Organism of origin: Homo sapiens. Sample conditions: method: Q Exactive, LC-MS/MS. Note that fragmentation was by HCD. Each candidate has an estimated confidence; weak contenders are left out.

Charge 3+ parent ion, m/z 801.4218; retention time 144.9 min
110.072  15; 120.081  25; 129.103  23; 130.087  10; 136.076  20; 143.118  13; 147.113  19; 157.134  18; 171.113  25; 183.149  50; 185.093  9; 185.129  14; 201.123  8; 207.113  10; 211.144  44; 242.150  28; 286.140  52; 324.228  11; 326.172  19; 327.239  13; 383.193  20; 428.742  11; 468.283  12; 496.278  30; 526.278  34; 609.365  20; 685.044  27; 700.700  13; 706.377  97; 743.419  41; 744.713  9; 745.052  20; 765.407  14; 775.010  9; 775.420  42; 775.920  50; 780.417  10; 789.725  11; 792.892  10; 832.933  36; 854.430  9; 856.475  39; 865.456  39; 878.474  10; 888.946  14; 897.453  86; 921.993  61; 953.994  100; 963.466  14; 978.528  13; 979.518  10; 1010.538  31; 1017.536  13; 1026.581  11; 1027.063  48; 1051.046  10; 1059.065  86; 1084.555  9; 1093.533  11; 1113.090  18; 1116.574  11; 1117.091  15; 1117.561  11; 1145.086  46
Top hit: IGDPLLEDTRM[Oxidation]GPLINRPHLE 0.99
Calculated monoisotopic mass: 2401.2424 Da
Error: +0.5 ppm
Explained intensity: 63%
Bond coverage: 9 of 20
Order not fixed by the main ion series: T9-I15, N16-E21
Explained peaks:
imm H 110.072
a2 143.118
b2 171.113
b3 286.140
internal-PLL 324.228
internal-DPL 326.172
b4 383.193
a5 468.283
b5 496.278
b6 609.365
y18+++ 706.377
y13-CH4SO++ 743.419
y6 765.407
y13++ 775.420
y13++ isotope 775.920
y14++ 832.933
y15-CH4SO++ 865.456
y15-NH3++ 888.946
y15++ 897.453
y16-CH4SO++ 921.993
y16++ 953.994
y17++ 1010.538
y18-CH4SO++ 1027.063
y18++ 1059.065
y20-CH4SO++ 1113.090
y19++ 1116.574
y20++ 1145.086